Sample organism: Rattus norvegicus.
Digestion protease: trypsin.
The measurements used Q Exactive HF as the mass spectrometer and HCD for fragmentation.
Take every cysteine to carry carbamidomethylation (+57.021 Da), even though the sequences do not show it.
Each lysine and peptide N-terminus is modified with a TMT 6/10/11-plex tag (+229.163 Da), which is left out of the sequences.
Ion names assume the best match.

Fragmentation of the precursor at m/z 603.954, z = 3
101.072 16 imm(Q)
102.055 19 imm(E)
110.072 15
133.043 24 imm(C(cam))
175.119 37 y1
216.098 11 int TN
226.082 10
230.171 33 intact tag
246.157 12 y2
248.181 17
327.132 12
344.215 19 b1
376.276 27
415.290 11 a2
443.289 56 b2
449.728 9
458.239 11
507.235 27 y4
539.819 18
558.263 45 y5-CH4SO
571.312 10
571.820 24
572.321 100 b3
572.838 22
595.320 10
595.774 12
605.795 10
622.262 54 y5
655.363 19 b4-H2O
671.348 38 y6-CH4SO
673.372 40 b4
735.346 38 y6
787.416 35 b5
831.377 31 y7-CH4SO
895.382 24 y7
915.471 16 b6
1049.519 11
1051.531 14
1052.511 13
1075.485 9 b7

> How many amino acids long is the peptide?
Residue count: 13.

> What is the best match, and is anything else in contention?
NVETNQCLDNM[+15.9949]AR
Confidence: 0.99

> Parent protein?
Polypeptide N-acetylgalactosaminyltransferase 1 (Galnt1, Q10473), residues 436 to 448.

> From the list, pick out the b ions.
b1, b2, b3, b4, b5, b6 and b7.